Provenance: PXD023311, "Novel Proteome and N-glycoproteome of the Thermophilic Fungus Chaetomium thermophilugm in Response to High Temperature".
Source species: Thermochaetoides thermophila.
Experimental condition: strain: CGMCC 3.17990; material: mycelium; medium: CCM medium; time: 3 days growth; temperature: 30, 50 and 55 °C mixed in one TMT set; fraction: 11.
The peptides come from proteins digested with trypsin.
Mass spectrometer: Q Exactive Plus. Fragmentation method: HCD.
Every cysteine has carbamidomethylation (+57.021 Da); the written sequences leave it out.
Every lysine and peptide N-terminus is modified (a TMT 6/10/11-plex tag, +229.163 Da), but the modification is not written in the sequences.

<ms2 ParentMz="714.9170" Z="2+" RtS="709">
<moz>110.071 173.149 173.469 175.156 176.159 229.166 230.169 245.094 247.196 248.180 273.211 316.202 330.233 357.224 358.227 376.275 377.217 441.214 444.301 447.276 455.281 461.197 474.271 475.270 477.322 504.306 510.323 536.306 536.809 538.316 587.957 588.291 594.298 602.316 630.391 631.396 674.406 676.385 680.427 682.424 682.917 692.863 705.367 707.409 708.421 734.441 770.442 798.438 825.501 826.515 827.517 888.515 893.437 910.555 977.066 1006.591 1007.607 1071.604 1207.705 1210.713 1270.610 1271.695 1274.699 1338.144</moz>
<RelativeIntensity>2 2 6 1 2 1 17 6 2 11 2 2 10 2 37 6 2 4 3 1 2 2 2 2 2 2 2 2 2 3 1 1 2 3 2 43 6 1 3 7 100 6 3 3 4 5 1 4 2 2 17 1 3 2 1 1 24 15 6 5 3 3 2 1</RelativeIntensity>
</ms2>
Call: QPM(+15.99)PVPGTK, 99%
PTMs: oxidation on M3; Molecular formula: C58[13C]8H111N13[15N]2O17S; Theoretical neutral mass: 1427.8212 Da; Intensity explained: 72%; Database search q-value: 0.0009; Protein: Uncharacterized protein (CTHT_0058120, G0SCR1); Protein positions: 447-455; Precursor neutral mass: 1427.819 Da; Order not shown by the fragments: P4-V5, P6-G7
Explained peaks: 230.17 (whole tag) | 316.20 (y4^2) | 330.23 (a1) | 357.22 (y5-NH3^2) | 358.23 (b1) | 376.28 (y1) | 441.21 (internal-PM(+15.99)PV) | 455.28 (b2) | 477.32 (y2) | 504.31 (y8-CH4SO^2) | 536.31 (y8^2) | 538.32 (b3-CH4SO) | 602.32 (b3) | 631.40 (y4) | 682.92 (p-CH4SO^2) | 734.44 (b5-CH4SO) | 770.44 (a5) | 798.44 (b5) | 827.52 (y6) | 888.52 (b7-CH4SO) | 910.56 (y7-CH4SO) | 1007.61 (y8-CH4SO) | 1071.60 (y8)